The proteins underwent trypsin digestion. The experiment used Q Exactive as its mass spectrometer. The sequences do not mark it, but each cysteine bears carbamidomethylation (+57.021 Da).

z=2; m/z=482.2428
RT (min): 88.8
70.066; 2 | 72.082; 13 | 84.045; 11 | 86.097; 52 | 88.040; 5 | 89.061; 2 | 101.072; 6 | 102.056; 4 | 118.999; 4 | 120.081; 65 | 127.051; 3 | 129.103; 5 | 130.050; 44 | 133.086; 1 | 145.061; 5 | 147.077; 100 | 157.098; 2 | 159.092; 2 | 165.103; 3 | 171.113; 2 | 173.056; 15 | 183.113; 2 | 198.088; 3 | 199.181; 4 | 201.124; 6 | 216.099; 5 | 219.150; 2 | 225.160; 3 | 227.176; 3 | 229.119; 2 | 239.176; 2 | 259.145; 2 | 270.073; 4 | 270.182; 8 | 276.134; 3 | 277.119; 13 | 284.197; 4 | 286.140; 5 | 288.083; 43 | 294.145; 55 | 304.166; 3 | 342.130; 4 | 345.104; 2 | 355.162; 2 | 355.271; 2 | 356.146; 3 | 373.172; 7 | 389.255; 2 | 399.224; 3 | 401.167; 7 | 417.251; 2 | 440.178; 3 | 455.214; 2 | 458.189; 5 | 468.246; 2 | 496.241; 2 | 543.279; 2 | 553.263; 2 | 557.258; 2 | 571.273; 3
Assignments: [(72.082, "imm(V)"), (84.045, "imm(Q-NH3)"), (86.097, "imm(L/I)"), (88.040, "a1"), (101.072, "imm(Q)"), (120.081, "imm(F)"), (129.103, "internal GV-CO"), (130.050, "y1-NH3"), (145.061, "a2"), (147.077, "y1"), (157.098, "internal GV"), (171.113, "internal LG"), (173.056, "b2"), (199.181, "internal IL-CO"), (201.124, "internal DI-CO"), (227.176, "internal IL"), (229.119, "internal DI"), (270.073, "b3-H2O"), (270.182, "internal LGV"), (276.134, "y2-H2O"), (277.119, "y2-NH3"), (284.197, "internal ILG"), (286.140, "internal GDI"), (288.083, "b3"), (294.145, "y2"), (304.166, "internal GVF"), (373.172, "a4"), (399.224, "internal GDIL"), (401.167, "b4"), (417.251, "internal LGVF"), (496.241, "b5-H2O"), (543.279, "a6"), (553.263, "b6-H2O"), (571.273, "b6")]
Rank 1: DGDILGVFQ - 0.98
Mods: none
Molecular formula: C43H66N10O15
Error: +0.1 ppm
Matched intensity: 89%
Precursor neutral mass: 962.471 Da
Stretches of unproven order: D1-G2, L5-G6